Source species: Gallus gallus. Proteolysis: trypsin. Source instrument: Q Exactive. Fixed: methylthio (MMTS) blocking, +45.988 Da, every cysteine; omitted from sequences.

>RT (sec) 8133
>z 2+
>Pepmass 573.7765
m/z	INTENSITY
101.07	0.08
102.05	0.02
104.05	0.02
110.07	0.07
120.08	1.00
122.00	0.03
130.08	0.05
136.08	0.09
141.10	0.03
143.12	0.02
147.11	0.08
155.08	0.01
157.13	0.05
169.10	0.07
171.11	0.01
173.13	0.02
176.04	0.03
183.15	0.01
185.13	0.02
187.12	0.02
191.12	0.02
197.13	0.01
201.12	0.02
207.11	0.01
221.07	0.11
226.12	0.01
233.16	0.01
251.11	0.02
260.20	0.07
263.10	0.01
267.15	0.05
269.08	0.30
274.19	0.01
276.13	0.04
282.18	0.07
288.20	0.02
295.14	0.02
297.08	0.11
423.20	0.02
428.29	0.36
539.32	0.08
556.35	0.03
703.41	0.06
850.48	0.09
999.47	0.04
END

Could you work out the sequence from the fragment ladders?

With a charge of 2+, the precursor at m/z 573.7765 amounts to 1145.538 Da as a neutral molecule.

y series, read from the C-terminus, beginning at water plus a proton (19.018):
y1 147.11: +128.09 = K
y2 260.20: +113.09 = L/I
y4 428.29: +168.09 = a gap that may be A + P (this step gives no order)
y5 556.35: +128.06 = Q
y6 703.41: +147.06 = F
y7 850.48: +147.07 = F
y8 999.47: +148.99 = C(+45.99)
Mass difference, last y ion to MH+: 147.08 = F

Putting the steps together: FCFFQ{168.09}LK. This is not a full sequence. L = Leu or Ile.

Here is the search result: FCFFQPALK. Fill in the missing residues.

PA accounts for the 168.09 gap (calc. 168.090).
Total: 1145.540 Da calculated, 1145.538 Da from the precursor.

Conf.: 0.99
Peak labels:
y1 147.11
y2 260.20
y4 428.29
y5 556.35
y6 703.41
y7 850.48
y8 999.47
y5-NH3 539.32
a2 269.08
int(PA-CO) 141.10
int(AL-CO) 157.13
int(PA) 169.10
int(AL) 185.13
int(QP) 226.12
int(FF-CO) 267.15
int(FQ) 276.13
int(PAL) 282.18
int(FF) 295.14
int(FFQ) 423.20
imm Q 101.07
imm F 120.08